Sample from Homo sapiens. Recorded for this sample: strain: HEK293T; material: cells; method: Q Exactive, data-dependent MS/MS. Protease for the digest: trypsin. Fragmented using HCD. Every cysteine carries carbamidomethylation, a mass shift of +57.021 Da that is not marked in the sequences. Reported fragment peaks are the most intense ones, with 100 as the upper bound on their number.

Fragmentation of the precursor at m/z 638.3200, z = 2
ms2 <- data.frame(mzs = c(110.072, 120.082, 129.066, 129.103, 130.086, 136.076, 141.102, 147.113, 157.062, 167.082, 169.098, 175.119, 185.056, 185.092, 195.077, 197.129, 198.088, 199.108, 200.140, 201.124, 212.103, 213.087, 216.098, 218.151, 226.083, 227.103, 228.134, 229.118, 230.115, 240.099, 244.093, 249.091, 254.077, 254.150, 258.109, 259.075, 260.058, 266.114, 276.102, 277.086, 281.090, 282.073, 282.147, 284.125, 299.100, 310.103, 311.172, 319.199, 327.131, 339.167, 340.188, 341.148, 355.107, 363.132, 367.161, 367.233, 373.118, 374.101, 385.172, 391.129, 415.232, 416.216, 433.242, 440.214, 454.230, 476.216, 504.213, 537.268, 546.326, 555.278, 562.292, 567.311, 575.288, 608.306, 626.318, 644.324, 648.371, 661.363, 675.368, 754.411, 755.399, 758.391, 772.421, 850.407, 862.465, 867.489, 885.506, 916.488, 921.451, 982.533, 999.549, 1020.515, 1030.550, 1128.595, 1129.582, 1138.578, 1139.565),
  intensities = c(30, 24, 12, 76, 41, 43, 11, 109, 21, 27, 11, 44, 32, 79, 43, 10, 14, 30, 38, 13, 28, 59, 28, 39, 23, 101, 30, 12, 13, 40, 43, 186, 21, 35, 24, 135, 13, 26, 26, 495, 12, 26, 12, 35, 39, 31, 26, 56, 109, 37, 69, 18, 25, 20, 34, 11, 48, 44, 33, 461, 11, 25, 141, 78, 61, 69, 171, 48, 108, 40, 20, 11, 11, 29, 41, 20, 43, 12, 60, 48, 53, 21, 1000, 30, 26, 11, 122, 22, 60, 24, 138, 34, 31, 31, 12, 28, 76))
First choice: M[+15.9949]ENLPEINTAK
P(correct): 0.99
Mods: oxidation on M1
Molecular formula: C53H90N14O20S
Calculated mass: 1274.6177 Da
Mass error: +6.1 ppm
Intensity explained: 75%
Cleavages seen: 10 of 10
Protein's organism: Homo sapiens
Observed mass: 1274.625 Da
Ion assignments: y1-H2O (129.103), y1-NH3 (130.086), y1 (147.113), int(NT-H2O) (198.088), int(PE-CO) (199.108), y2-H2O (200.140), y2-NH3 (201.124), b2-CH4SO (213.087), int(NT) (216.098), y2 (218.151), int(EN-H2O) (226.083), int(PE) (227.103), int(NL) (228.134), int(EN) (244.093), a2 (249.091), b2-H2O (259.075), b2 (277.086), y3 (319.199), b3-CH4SO (327.131), int(LPE) (340.188), a3 (363.132), b3-H2O (373.118), b3-NH3 (374.101), b3 (391.129), y4-H2O (415.232), y4-NH3 (416.216), y4 (433.242), b4-CH4SO (440.214), int(ENLP) (454.230), a4 (476.216), b4 (504.213), b5-CH4SO (537.268), y5 (546.326), int(PEINT) (555.278), int(PEINTA) (626.318), y6 (675.368), y7-H2O (754.411), y7-NH3 (755.399), y7 (772.421), y8-H2O (867.489), y8 (885.506), y9 (999.549), y10 (1128.595)